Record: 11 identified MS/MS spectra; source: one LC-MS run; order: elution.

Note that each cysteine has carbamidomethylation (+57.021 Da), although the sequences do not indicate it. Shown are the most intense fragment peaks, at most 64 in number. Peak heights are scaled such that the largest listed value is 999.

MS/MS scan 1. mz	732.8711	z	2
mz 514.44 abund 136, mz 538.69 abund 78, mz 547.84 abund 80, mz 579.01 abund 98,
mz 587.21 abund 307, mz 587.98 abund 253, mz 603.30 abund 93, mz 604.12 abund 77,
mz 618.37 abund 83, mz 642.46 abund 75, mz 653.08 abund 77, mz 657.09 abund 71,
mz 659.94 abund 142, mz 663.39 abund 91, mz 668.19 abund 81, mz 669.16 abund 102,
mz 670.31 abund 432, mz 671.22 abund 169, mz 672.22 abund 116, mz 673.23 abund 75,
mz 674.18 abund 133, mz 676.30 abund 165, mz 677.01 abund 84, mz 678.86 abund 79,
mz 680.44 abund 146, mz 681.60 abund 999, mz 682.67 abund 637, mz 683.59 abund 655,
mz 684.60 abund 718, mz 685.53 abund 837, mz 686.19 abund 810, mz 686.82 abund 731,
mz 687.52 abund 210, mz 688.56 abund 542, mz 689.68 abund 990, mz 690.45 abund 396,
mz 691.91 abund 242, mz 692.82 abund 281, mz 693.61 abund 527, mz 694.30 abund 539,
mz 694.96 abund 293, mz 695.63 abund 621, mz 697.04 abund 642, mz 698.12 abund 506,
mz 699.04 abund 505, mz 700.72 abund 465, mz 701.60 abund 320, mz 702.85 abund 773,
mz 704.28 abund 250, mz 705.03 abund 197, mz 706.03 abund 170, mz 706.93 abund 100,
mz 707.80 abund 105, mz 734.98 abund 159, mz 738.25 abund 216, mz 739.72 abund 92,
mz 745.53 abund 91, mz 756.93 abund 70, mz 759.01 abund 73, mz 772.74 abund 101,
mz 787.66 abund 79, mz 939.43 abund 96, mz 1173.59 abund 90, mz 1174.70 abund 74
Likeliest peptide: YQPHHREEQLK (0.90)
Chemical formula: C64H97N21O19 | Mass error: +0.5 ppm | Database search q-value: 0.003 | Protein's organism: Trypanosoma cruzi | Stretches of unproven order: Y1-Q2, R6-K11
Labelled peaks:
939.43 y(7)
538.69 y(8)^2
1173.59 y(9)
663.39 b(5)
642.46 y(10)-H2O^2
1174.70 y(9) M+1

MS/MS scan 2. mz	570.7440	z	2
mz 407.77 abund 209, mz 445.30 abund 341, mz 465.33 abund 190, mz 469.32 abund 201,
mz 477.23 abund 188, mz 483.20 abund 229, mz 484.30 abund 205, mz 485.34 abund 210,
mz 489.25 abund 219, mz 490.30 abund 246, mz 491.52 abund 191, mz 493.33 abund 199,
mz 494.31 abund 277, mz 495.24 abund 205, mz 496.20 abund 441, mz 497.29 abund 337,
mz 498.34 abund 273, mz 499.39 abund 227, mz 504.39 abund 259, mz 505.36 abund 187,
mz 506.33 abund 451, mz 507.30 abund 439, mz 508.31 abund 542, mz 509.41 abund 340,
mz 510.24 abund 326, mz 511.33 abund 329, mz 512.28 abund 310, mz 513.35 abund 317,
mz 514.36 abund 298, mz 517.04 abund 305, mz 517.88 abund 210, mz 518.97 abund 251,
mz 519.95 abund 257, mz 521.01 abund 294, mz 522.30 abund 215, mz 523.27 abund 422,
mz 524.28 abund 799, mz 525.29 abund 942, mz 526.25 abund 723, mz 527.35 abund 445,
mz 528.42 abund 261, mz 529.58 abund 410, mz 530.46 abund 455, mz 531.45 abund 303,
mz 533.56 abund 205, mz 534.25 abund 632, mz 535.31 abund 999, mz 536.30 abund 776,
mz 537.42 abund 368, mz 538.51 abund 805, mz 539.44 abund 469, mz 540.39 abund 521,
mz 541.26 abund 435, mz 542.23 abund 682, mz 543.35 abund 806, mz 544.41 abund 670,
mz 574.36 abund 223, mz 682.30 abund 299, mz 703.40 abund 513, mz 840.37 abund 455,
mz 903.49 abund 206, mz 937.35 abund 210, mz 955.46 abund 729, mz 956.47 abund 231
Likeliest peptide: NADGTDAYEGK (0.90)
Chemical formula: C46H69N13O21 | Mass error: +0.3 ppm | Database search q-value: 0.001 | Protein's organism: Trypanosoma cruzi | Stretches of unproven order: N1-A2, G4-T5, Y8-E9, G10-K11
Labelled peaks:
496.20 y(4)
682.30 y(6)
840.37 y(8)
955.46 y(9)
574.36 b(6)
937.35 b(9)
956.47 y(9) M+1

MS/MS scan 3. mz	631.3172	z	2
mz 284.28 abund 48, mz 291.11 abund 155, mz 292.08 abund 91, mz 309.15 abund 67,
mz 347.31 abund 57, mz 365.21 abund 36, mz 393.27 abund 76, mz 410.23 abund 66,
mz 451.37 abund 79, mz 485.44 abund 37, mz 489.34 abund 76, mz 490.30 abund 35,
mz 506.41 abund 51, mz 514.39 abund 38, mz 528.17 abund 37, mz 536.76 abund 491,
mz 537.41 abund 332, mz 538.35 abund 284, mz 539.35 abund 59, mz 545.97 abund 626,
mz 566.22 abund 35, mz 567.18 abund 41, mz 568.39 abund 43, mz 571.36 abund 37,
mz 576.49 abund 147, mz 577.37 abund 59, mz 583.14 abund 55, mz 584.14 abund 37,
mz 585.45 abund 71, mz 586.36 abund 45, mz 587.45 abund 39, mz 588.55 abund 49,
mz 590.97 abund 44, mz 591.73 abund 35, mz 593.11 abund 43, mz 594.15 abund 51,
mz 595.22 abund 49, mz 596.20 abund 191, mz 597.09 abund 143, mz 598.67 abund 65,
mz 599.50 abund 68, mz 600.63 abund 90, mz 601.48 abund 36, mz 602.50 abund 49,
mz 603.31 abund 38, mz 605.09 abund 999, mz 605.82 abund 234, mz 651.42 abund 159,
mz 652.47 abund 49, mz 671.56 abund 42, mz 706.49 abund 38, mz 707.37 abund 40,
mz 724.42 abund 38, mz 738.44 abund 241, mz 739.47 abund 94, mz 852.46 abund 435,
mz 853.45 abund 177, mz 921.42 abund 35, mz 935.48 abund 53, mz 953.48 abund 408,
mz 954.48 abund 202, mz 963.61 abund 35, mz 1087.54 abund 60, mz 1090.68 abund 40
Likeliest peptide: GNHTNSLSYLR (0.99)
Chemical formula: C53H84N18O18 | Mass error: -1.0 ppm | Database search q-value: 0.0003 | Protein's organism: Trypanosoma cruzi | Stretches of unproven order: G1-N2, Y9-L10
Labelled peaks:
451.37 y(3)
538.35 y(4)
651.42 y(5)
738.44 y(6)
852.46 y(7)
953.48 y(8)
1090.68 y(9)
545.97 y(9)^2
309.15 b(3)
410.23 b(4)
724.42 b(7)
1087.54 b(10)
935.48 y(8)-H2O
536.76 y(9)-H2O^2
291.11 b(3)-H2O
393.27 b(4)-NH3
707.37 b(7)-NH3
539.35 y(4) M+1
652.47 y(5) M+1
739.47 y(6) M+1
853.45 y(7) M+1
954.48 y(8) M+1

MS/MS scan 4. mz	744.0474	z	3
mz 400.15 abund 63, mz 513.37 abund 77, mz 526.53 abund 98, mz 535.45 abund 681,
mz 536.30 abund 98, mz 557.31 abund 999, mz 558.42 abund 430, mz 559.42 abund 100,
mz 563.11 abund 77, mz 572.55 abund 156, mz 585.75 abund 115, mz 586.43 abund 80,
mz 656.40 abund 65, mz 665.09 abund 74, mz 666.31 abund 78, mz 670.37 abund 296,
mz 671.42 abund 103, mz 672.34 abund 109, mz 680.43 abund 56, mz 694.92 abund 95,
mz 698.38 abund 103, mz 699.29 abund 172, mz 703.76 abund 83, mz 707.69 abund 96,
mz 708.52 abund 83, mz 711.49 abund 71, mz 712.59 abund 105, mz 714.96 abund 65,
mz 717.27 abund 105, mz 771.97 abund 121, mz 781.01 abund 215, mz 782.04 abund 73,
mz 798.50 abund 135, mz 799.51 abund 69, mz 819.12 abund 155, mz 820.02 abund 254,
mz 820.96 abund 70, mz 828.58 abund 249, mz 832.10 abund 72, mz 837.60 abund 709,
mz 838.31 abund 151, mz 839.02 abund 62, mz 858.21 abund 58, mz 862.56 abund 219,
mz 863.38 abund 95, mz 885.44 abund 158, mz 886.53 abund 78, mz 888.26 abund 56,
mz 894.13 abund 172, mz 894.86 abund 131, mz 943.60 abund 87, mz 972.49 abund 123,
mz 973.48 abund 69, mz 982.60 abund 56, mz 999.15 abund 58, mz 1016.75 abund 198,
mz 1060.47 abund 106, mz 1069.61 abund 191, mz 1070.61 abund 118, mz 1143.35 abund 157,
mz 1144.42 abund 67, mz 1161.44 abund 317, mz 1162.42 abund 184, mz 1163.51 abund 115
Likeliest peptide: VVFCSHQTTTPSSQLPATIR (0.99)
Chemical formula: C96H156N28O31S | Mass error: -0.4 ppm | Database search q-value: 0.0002 | Protein's organism: Trypanosoma cruzi | Stretches of unproven order: F3-Q7, P16-R20
Labelled peaks:
557.31 y(5)
670.37 y(6)
798.50 y(7)
885.44 y(8)
972.49 y(9)
1069.61 y(10)
535.45 y(10)^2
585.75 y(11)^2
1016.75 y(18)^2
858.21 b(7)
1060.47 b(9)
1161.44 b(10)
717.27 b(13)^2
781.01 b(14)^2
837.60 b(15)^2
771.97 b(14)-H2O^2
828.58 b(15)-H2O^2
558.42 y(5) M+1
671.42 y(6) M+1
799.51 y(7) M+1
886.53 y(8) M+1
973.48 y(9) M+1
1070.61 y(10) M+1
1162.42 b(10) M+1

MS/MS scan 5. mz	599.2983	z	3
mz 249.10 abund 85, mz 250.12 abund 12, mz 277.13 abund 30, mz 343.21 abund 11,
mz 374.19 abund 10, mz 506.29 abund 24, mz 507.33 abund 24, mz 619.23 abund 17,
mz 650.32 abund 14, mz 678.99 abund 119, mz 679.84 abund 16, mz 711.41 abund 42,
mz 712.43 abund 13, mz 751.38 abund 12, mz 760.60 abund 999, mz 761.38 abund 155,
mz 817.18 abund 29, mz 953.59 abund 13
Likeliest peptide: YIYGDEWHLLYPAR (0.99)
Chemical formula: C87H118N20O22 | Mass error: +0.1 ppm | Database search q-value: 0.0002 | Protein's organism: Trypanosoma cruzi | Stretches of unproven order: G4-L10, P12-R14
Labelled peaks:
343.21 y(3)
506.29 y(4)
678.99 y(11)^2
760.60 y(12)^2
817.18 y(13)^2
277.13 b(2)
249.10 a(2) or b(4)^2

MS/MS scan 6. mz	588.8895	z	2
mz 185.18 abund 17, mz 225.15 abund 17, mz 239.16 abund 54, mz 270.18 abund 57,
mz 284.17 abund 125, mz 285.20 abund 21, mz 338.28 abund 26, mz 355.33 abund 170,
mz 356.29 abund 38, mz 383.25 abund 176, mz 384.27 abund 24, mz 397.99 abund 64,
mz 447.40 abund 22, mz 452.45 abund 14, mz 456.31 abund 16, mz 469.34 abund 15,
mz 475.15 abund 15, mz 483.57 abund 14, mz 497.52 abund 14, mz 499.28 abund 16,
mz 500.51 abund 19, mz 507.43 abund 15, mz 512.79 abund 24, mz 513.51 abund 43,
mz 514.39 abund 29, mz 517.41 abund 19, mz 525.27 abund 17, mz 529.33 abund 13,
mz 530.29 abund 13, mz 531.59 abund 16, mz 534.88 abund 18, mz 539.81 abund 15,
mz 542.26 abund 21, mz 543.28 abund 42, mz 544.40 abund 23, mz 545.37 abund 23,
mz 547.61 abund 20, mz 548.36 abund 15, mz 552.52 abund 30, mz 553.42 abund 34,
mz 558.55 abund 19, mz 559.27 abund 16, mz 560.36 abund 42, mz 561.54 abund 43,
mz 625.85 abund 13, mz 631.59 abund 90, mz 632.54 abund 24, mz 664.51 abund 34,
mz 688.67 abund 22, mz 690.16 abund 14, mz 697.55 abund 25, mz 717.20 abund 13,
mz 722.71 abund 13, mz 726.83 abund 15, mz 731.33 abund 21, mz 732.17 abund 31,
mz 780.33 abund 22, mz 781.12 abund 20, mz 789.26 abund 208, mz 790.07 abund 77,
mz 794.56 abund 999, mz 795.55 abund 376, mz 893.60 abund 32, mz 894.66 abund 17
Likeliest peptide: IGLVPIAGPVLK (0.90)
Chemical formula: C57H101N13O13 | Mass error: +0.2 ppm | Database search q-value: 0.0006 | Protein's organism: Trypanosoma cruzi | Stretches of unproven order: I1-L3, I6-A7, G8-K12
Labelled peaks:
513.51 y(5)
697.55 y(7)
794.56 y(8)
397.99 y(8)^2
893.60 y(9)
447.40 y(9)^2
284.17 b(3)
383.25 b(4)
664.51 b(7)
355.33 a(4)
384.27 b(4) M+1
795.55 y(8) M+1
894.66 y(9) M+1

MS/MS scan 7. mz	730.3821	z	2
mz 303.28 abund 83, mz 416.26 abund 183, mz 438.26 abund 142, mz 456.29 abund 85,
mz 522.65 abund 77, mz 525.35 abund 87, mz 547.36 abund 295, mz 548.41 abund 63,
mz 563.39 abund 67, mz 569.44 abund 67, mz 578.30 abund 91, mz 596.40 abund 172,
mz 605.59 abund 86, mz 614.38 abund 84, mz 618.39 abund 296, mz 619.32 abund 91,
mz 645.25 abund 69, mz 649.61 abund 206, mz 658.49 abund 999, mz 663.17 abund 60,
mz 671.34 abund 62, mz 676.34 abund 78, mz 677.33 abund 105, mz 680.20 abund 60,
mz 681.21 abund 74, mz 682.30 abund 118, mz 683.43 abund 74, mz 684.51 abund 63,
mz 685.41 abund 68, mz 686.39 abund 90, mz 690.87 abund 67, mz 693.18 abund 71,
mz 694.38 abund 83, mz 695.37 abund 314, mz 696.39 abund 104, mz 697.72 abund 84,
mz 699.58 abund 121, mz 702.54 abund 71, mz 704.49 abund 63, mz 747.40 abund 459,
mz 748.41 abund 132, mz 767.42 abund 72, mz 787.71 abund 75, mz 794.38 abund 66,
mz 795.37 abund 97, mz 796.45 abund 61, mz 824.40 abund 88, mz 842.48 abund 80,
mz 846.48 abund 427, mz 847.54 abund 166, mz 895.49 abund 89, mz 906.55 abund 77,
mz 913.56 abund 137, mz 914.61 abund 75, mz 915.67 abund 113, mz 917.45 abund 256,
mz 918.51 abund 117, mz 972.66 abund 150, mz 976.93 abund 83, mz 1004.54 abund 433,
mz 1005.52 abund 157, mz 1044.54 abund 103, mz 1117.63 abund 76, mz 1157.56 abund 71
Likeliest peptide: GSPTLSAVEAMLQR (0.99)
Chemical formula: C61H106N18O21S | Mass error: -0.3 ppm | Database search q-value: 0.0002 | Protein's organism: Trypanosoma cruzi | Stretches of unproven order: G1-S2, P3-T4, Q13-R14
Labelled peaks:
303.28 y(2)
416.26 y(3)
547.36 y(4)
618.39 y(5)
747.40 y(6)
846.48 y(7)
917.45 y(8)
1004.54 y(9)
1117.63 y(10)
658.49 y(12)^2
456.29 b(5)
614.38 b(7)
842.48 b(9)
913.56 b(10)
1044.54 b(11)
1157.56 b(12)
438.26 b(5)-H2O
525.35 b(6)-H2O
596.40 b(7)-H2O
695.37 b(8)-H2O
824.40 b(9)-H2O
895.49 b(10)-H2O
685.41 a(8)
548.41 y(4) M+1
619.32 y(5) M+1
696.39 b(8)-H2O M+1
748.41 y(6) M+1
847.54 y(7) M+1
914.61 b(10) M+1
918.51 y(8) M+1
1005.52 y(9) M+1

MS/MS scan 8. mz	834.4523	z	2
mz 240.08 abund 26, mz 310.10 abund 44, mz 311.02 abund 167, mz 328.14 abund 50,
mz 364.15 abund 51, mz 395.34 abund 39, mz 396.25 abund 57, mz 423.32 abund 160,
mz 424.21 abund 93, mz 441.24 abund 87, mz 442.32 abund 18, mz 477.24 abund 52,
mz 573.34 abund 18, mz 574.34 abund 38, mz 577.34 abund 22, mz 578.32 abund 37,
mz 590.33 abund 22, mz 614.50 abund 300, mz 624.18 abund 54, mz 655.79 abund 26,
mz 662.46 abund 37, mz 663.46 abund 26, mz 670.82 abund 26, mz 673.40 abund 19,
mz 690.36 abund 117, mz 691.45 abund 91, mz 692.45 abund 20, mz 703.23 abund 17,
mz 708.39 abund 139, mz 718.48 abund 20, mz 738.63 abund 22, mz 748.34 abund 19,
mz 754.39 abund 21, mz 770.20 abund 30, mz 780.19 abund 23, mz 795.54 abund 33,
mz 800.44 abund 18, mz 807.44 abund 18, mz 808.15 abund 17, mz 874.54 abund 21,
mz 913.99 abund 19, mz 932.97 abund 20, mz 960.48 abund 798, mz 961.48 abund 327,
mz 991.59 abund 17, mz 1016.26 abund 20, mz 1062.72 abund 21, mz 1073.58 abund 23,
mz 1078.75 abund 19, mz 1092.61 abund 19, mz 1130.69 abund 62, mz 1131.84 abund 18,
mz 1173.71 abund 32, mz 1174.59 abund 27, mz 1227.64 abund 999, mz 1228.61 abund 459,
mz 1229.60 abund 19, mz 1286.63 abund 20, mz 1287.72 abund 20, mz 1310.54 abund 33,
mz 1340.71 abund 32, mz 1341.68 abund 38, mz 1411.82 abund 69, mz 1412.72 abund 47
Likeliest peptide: QQALPGIPCLLIGCK (0.99)
Chemical formula: C73H126N20O20S2 | Mass error: +0.1 ppm | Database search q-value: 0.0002 | Protein's organism: Trypanosoma cruzi | Stretches of unproven order: P8-L10, G13-K15
Labelled peaks:
364.15 y(3)
477.24 y(4)
590.33 y(5)
960.48 y(8)
1073.58 y(9)
1130.69 y(10)
1227.64 y(11)
614.50 y(11)^2
1340.71 y(12)
670.82 y(12)^2
1411.82 y(13)
328.14 b(3)
441.24 b(4)
708.39 b(7)
573.34 y(5)-NH3
240.08 b(2)-NH3
310.10 b(3)-H2O
311.02 b(3)-NH3
423.32 b(4)-H2O
577.34 b(6)-H2O
578.32 b(6)-NH3
690.36 b(7)-H2O
1173.71 b(11)-H2O
1286.63 b(12)-H2O
1287.72 b(12)-NH3
442.32 b(4) M+1
961.48 y(8) M+1
1131.84 y(10) M+1
1228.61 y(11) M+1
1412.72 y(13) M+1

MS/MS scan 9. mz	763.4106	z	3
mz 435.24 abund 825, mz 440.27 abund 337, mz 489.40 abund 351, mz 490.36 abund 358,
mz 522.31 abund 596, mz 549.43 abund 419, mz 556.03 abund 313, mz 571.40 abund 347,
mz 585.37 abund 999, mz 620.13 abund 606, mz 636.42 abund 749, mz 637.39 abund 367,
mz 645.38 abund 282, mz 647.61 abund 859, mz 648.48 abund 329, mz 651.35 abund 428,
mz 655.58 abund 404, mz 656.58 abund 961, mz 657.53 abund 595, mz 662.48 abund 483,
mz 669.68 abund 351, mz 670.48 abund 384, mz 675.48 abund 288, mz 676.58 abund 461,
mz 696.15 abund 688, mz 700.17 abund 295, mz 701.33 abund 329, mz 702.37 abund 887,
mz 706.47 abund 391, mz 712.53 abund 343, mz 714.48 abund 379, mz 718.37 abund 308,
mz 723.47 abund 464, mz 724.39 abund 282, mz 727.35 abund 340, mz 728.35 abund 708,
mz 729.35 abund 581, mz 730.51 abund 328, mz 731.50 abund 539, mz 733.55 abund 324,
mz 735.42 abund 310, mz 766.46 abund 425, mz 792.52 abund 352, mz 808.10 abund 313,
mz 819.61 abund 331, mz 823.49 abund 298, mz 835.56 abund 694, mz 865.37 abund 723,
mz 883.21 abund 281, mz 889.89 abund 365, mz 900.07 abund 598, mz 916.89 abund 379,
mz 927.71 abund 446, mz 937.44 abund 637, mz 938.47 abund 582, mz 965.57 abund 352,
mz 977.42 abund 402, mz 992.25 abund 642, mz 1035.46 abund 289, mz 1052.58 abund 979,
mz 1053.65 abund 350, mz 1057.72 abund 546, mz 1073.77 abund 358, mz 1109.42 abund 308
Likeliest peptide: LAPPPPPVPLTVDEVDESFIR (0.90)
Chemical formula: C106H166N24O32 | Mass error: -0.0 ppm | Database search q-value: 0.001 | Stretches of unproven order: L1-A2, V8-L10, T11-V12, D13-E14, F19-I20
Labelled peaks:
435.24 y(3)
522.31 y(4)
651.35 y(5)
766.46 y(6)
865.37 y(7)
1109.42 y(9)
655.58 y(11)^2
1052.58 y(19)^2
670.48 b(7)
490.36 b(10)^2
819.61 b(16)^2
927.71 b(18)^2
1057.72 b(20)^2

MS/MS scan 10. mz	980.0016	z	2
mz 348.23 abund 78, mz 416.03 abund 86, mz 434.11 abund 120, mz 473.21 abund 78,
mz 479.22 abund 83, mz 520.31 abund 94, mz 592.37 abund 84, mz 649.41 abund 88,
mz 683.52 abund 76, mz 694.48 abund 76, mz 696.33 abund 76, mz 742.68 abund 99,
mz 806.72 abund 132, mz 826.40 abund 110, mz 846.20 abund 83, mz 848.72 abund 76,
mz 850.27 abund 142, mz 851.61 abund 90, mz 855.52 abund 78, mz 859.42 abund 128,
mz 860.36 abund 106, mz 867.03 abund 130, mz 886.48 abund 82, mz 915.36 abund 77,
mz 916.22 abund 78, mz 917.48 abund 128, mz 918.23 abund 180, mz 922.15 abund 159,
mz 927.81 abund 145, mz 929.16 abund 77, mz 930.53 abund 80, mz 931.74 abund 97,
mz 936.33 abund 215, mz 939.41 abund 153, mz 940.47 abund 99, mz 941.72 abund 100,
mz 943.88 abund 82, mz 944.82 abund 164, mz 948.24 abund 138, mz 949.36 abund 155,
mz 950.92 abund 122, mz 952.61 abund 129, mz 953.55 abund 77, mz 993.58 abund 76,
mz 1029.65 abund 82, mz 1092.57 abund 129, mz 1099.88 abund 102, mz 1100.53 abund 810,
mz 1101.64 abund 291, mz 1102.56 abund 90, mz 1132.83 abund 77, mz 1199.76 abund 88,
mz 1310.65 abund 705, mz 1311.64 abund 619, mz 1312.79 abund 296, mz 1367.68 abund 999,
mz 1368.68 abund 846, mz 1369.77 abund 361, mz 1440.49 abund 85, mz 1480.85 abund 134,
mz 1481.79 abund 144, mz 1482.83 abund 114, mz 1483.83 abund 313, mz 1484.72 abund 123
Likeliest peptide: FEAMLGPIPVEMLEASPK (0.90)
Chemical formula: C89H143N19O26S2 | Mass error: -0.3 ppm | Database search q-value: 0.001 | Protein's organism: Trypanosoma cruzi | Stretches of unproven order: F1-A3, P7-I8, P9-K18
Labelled peaks:
1100.53 y(10)
1310.65 y(12)
1367.68 y(13)
1480.85 y(14)
806.72 y(15)^2
348.23 b(3)
479.22 b(4)
592.37 b(5)
649.41 b(6)
859.42 b(8)
886.48 y(8)-H2O
1101.64 y(10) M+1
1311.64 y(12) M+1
1368.68 y(13) M+1
1481.79 y(14) M+1

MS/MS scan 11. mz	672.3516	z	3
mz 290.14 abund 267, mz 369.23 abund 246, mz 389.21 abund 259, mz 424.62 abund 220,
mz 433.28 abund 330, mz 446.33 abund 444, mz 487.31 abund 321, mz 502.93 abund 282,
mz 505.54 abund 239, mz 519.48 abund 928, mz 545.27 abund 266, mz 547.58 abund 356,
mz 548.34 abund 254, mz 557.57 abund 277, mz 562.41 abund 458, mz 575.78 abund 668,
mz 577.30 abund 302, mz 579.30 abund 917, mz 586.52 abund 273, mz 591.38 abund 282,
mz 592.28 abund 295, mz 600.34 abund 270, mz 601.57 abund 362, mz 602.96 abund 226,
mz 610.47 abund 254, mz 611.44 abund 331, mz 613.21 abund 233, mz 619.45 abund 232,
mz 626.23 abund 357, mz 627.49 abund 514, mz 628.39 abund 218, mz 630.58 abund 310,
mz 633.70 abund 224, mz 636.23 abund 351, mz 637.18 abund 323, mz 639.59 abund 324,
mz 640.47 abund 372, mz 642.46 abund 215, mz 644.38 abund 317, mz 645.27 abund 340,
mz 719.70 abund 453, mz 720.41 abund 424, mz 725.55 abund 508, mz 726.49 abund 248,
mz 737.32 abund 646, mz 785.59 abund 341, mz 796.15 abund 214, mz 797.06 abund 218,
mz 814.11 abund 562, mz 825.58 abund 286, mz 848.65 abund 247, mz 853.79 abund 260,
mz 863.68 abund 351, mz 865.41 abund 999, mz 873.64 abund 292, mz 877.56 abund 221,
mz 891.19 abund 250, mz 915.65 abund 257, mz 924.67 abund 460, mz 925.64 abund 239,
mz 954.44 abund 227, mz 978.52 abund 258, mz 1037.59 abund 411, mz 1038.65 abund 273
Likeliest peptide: VPISASAVAQLIQCMGVDR (0.99)
Chemical formula: C85H147N25O27S2 | Mass error: -0.5 ppm | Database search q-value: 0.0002 | Protein's organism: Trypanosoma cruzi | Stretches of unproven order: V1-I3, S4-A7, D18-R19
Labelled peaks:
290.14 y(2)
389.21 y(3)
446.33 y(4)
577.30 y(5)
737.32 y(6)
865.41 y(7)
978.52 y(8)
610.47 y(10)^2
853.79 y(16)^2
626.23 b(7)
725.55 b(8)
924.67 b(10)
1037.59 b(11)
519.48 b(11)^2
575.78 b(12)^2
785.59 b(15)^2
814.11 b(16)^2
863.68 b(17)^2
369.23 y(6)^2 or a(4)
726.49 b(8) M+1
925.64 b(10) M+1
1038.65 b(11) M+1

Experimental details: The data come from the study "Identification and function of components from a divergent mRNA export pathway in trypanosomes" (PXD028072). Sample origin: Trypanosoma cruzi Dm28c. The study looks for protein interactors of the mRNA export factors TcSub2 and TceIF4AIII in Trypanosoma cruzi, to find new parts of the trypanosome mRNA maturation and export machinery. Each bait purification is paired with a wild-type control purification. Recorded for this sample: strain: Dm28c; genotype: wild type. Digestion protease: trypsin. The experiment used LTQ Orbitrap XL ETD as its mass spectrometer. Expect fragment mass errors of up to 0.5 m/z.